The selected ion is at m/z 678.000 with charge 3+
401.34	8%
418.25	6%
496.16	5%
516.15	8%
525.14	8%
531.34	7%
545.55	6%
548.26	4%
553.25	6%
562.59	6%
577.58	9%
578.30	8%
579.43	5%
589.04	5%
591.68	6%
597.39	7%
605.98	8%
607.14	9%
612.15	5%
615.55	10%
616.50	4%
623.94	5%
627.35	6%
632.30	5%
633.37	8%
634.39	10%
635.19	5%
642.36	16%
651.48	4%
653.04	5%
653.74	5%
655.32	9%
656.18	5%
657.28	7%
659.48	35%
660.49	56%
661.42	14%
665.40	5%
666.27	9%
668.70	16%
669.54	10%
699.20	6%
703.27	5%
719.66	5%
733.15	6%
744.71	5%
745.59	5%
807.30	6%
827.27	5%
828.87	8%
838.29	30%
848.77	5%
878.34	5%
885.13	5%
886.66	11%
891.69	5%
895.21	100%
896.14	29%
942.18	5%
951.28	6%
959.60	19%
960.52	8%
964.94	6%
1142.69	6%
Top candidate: LDEAQAAGADYVGGDELIPK (highly likely)
Chemical formula: C88H138N22O33
Monoisotopic mass: 2030.9797 Da
Explained intensity: 27%
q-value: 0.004
Residues whose order the peaks leave open: L1-A7, G8-A9, D10-G14, D15-I18, P19-K20
Fragment matches: b7 = 699.20, b9 = 827.27, b14++ = 659.48, b18++ = 895.21, b17++ or y17++ = 838.29

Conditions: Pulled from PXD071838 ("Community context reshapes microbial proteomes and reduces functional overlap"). Proteins were subjected to digestion with trypsin. The method of fragmentation was CID. Fragments were measured at unit resolution, so match them within 0.5 m/z.